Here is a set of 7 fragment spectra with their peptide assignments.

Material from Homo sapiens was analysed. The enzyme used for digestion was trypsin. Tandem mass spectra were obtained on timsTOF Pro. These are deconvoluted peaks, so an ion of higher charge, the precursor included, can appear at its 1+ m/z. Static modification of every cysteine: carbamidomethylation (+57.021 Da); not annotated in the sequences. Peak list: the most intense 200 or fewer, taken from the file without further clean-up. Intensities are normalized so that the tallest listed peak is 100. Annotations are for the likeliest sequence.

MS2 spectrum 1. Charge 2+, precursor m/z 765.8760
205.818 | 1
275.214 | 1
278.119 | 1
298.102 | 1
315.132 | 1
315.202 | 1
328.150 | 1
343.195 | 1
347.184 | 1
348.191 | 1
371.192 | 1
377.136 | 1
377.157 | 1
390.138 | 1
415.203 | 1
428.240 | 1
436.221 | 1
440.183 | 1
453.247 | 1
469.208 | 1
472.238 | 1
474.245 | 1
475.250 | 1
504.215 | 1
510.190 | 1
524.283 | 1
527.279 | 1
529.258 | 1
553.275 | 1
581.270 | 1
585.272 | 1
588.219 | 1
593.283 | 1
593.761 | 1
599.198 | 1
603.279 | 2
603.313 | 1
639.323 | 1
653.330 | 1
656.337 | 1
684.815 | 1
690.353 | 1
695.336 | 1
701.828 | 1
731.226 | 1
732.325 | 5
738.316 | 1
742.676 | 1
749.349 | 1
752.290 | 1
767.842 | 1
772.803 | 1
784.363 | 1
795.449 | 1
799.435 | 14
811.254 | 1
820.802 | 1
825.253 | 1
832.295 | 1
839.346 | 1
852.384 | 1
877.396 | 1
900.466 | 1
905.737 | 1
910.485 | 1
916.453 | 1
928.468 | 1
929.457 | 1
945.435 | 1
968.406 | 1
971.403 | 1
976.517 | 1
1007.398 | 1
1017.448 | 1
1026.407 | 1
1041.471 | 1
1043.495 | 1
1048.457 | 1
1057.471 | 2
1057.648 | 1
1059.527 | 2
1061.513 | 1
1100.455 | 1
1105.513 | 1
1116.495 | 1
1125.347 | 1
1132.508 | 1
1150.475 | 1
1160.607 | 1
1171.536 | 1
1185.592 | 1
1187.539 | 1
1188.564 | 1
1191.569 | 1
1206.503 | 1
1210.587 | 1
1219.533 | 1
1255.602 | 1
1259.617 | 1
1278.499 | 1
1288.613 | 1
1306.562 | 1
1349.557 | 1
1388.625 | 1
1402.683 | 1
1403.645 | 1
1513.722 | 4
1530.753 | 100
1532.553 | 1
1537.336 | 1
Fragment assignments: y4 at 475.250, y5 at 603.313, y7 at 799.435, y8 at 928.468, y9 at 1059.527, y10 at 1188.564, y12^2 at 701.828, b3 at 343.195, b4 at 472.238, b5 at 603.279, b6 at 732.325, b11 at 1255.602, y10-NH3 at 1171.536, b5-H2O at 585.272, a3 at 315.202, prec at 1530.753
Peptide call: KDVEMEPVQQAEK [90%]
Modified residues: none
Explained intensity: 72%
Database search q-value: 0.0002
From protein: Rho-associated protein kinase 1 (ROCK1, Q13464)

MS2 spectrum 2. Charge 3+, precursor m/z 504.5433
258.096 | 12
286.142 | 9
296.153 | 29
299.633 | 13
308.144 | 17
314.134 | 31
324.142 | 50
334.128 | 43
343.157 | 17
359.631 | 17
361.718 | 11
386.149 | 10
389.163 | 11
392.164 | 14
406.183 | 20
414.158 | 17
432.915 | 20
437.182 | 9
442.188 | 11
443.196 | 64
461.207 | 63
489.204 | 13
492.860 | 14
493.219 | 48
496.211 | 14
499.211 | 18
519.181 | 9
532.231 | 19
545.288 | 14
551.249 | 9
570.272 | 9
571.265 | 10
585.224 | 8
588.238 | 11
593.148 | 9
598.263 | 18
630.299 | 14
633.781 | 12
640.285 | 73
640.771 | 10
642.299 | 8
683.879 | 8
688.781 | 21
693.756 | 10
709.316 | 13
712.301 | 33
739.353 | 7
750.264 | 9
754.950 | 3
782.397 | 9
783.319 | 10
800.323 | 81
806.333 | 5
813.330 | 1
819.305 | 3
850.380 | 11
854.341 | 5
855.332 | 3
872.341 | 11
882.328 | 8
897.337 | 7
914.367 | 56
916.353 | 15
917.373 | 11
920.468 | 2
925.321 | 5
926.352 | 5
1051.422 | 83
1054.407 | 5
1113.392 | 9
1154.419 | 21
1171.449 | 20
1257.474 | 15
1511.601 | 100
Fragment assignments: y3 at 406.183, y4 at 493.219, y5 at 640.285, y6 at 800.323, y7 at 914.367, y8 at 1051.422, b2 at 324.142, b3 at 461.207, b4 at 598.263, b4^2 at 299.633, b5 at 712.301, b6 at 872.341, y3-NH3 at 389.163, y7-NH3 at 897.337, y9-NH3 at 1171.449, b3-H2O at 443.196, b6-H2O at 854.341, a2 at 296.153, a4 at 570.272
Peptide call: HWHHNCFSCAR [99%]
Modified residues: only the fixed ones
Explained intensity: 48%
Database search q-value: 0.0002
From protein: Four and a half LIM domains protein 3 (FHL3, Q13643)

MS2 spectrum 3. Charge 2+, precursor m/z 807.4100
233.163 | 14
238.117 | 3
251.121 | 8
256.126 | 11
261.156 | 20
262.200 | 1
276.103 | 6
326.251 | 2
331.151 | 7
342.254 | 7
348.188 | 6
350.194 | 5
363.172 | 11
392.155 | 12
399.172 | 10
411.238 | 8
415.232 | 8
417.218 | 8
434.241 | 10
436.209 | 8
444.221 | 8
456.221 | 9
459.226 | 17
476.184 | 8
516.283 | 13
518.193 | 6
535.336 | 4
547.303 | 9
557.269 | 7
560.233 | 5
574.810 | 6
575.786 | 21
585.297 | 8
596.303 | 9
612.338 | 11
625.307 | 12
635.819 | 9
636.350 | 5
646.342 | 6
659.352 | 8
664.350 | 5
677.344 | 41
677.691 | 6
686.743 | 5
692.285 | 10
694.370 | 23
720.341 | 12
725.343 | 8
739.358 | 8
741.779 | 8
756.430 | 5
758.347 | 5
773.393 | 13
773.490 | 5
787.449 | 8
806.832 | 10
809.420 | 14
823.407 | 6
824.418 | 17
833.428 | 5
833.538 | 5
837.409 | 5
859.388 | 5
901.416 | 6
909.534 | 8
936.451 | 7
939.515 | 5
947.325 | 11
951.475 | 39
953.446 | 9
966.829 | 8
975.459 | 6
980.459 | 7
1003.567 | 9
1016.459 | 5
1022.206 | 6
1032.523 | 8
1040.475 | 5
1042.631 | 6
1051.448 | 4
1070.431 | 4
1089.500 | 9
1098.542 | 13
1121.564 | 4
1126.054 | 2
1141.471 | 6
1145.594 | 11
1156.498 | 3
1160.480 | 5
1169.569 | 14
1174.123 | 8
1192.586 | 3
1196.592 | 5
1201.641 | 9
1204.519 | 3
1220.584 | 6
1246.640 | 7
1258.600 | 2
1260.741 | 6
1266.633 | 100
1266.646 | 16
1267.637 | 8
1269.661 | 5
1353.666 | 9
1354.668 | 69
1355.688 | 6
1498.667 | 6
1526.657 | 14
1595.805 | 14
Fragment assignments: y5 at 547.303, y6 at 694.370, y7 at 823.407, y8 at 951.475, y9 at 1098.542, y10 at 1169.569, y10^2 at 585.297, y11 at 1266.633, y12 at 1353.666, y12^2 at 677.344, b2 at 261.156, b3 at 348.188, b5 at 516.283, y11-NH3^2 at 625.307, b7-H2O at 773.393, a2 at 233.163, internal PAFQ at 444.221, internal PAFQEF at 720.341, y11 iso1 at 1267.637
Peptide call: FLSPAFQEFLAGMR [99%]
Modified residues: none
Explained intensity: 34%
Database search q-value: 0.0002
From protein: Baculoviral IAP repeat-containing protein 1 (NAIP, Q13075)

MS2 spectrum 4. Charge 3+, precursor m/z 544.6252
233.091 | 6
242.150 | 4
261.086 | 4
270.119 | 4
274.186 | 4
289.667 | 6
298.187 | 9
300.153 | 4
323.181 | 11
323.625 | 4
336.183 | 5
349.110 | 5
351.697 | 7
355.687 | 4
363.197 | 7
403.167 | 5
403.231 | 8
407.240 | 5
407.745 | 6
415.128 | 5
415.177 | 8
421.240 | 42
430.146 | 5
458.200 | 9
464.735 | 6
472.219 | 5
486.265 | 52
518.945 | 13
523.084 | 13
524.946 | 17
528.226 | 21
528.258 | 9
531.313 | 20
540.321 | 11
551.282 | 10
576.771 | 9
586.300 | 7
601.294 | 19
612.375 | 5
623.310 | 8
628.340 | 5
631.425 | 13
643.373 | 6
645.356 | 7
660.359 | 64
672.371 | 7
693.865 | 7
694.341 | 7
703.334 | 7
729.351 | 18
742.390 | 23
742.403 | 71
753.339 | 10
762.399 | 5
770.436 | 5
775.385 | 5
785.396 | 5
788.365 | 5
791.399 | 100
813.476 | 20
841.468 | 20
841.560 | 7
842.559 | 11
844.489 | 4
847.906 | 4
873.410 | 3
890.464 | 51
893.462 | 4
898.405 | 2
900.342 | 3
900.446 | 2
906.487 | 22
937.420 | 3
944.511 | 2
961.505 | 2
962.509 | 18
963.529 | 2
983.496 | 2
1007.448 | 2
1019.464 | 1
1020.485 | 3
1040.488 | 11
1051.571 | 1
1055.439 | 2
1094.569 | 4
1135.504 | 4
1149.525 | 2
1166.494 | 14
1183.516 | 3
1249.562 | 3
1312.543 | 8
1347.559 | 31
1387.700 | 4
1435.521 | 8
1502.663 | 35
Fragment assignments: y5 at 531.313, y6 at 660.359, y7 at 791.399, y8 at 890.464, y9 at 961.505, b5 at 540.321, b6^2 at 336.183, b7 at 742.403, b8 at 841.468, b8^2 at 421.240, b10^2 at 551.282, b7-NH3^2 at 363.197, a8 at 813.476
Peptide call: KRPASMAVMEGDLVK [90%]
Modified residues: none
Explained intensity: 39%
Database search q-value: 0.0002
From protein: Rho GTPase-activating protein 17 (ARHGAP17, Q68EM7)

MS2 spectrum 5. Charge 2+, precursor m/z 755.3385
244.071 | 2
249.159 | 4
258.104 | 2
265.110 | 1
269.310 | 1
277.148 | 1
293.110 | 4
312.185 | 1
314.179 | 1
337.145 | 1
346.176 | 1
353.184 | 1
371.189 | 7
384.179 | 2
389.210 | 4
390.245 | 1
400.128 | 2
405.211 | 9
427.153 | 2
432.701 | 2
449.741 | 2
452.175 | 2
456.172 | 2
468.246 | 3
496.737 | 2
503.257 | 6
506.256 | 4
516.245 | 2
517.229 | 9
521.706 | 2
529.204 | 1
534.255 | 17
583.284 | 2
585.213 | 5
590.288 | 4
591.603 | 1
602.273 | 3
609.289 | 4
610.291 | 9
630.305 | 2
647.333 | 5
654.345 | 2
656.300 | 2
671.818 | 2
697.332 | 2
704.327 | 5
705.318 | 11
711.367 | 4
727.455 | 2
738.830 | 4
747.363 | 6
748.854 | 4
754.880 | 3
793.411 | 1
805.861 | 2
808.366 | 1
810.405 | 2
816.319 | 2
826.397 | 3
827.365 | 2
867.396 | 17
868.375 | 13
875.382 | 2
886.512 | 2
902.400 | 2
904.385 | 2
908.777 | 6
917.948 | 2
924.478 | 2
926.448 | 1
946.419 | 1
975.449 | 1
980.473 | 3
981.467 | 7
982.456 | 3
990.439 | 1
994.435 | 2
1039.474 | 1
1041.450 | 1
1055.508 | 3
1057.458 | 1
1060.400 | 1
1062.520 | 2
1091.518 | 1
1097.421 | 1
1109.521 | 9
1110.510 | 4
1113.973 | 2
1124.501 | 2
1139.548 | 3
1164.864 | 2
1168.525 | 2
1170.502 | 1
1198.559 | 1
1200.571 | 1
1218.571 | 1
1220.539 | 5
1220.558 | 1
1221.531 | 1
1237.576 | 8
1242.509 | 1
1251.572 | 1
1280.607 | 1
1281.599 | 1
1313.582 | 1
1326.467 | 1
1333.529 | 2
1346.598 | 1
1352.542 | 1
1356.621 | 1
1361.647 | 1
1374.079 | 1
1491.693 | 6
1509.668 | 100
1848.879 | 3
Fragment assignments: y4 at 468.246, y5 at 583.284, y6 at 711.367, y7 at 826.397, y10^2 at 609.289, y11 at 1346.598, b2 at 293.110, b3 at 456.172, b4 at 585.213, prec at 1509.668
Peptide call: YEYEVDKDFSSK [90%]
Modified residues: none
Explained intensity: 29%
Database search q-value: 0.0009
From protein: Endoplasmic reticulum-Golgi intermediate compartment protein 2 (ERGIC2, Q96RQ1)

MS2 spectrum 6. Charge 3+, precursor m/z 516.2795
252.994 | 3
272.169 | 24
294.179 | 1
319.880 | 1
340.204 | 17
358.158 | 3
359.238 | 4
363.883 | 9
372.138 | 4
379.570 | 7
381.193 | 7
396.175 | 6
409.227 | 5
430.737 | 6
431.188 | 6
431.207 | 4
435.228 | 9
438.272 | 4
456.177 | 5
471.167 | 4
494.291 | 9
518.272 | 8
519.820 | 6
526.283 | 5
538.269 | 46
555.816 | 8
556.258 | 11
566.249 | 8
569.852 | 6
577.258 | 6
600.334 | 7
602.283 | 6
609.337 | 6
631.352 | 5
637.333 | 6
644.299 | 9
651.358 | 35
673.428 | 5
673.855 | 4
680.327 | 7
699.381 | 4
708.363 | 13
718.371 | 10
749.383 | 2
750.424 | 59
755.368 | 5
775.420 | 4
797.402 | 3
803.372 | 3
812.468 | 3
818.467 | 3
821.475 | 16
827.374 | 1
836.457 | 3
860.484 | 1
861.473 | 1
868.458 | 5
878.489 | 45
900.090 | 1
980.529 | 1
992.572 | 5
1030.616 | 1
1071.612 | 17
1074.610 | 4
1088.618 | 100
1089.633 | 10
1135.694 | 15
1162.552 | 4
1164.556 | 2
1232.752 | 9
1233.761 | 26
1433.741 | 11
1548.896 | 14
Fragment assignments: y2 at 272.169, y3 at 409.227, y4 at 538.269, y5 at 651.358, y6 at 750.424, y7 at 878.489, y9 at 1088.618, y10^2 at 609.337, y11^2 at 673.855, y12 at 1433.741, b5 at 556.258, b7 at 797.402, y7-H2O at 860.484, y7-H2O^2 at 430.737, y9-NH3 at 1071.612, y10-H2O^2 at 600.334, y12-H2O^2 at 708.363, internal PLQV at 438.272
Peptide call: LSEEPLQVLEHPR [99%]
Modified residues: none
Explained intensity: 54%
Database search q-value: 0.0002
From protein: Endoplasmic reticulum aminopeptidase 1 (ERAP1, Q9NZ08)

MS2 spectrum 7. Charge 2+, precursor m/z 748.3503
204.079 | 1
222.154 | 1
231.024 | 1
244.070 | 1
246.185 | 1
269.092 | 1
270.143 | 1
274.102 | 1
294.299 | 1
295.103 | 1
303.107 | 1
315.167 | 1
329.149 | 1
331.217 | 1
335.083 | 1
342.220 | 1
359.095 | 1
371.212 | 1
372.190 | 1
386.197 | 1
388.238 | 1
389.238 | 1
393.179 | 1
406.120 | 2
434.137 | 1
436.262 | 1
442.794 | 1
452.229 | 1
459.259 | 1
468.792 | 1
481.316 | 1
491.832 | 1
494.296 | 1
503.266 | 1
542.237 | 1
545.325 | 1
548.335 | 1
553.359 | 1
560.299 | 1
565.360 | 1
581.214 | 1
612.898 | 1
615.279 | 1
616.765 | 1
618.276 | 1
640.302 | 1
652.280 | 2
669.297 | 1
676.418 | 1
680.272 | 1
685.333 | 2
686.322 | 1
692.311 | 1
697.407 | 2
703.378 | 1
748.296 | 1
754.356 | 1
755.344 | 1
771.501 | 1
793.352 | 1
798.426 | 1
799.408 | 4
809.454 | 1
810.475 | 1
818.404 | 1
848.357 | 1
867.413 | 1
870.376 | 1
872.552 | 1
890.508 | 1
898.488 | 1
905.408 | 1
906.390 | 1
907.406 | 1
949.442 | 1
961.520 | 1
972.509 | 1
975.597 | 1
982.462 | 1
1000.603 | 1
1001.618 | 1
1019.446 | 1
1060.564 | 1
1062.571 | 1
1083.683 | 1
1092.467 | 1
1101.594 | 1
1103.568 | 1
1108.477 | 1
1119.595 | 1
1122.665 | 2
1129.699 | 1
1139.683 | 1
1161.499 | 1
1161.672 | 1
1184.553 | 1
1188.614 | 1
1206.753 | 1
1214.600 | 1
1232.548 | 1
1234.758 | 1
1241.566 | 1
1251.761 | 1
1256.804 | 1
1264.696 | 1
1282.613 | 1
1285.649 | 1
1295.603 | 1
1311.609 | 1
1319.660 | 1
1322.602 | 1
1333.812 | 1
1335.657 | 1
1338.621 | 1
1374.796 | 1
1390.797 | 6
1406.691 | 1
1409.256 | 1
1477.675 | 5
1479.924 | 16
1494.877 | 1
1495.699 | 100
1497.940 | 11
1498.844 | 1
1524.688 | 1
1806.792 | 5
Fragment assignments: y2 at 331.217, y3 at 388.238, y4 at 503.266, y9 at 1062.571, y10 at 1119.595, y10^2 at 560.299, y12 at 1335.657, b4 at 434.137, b6 at 680.272, b7 at 793.352, b10 at 1108.477, y3-NH3 at 371.212, y5-NH3 at 615.279, y6-H2O at 685.333, y6-NH3 at 686.322, y7-H2O at 798.426, y7-NH3 at 799.408, y8-NH3 at 898.488, y10-H2O at 1101.594, b3-H2O at 359.095, b12-H2O^2 at 652.280, prec at 1495.699
Peptide call: CSEGFVLAEDGRR [90%]
Modified residues: only the fixed ones
Explained intensity: 52%
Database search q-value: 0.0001
From protein: Matrilin-2 (MATN2, O00339)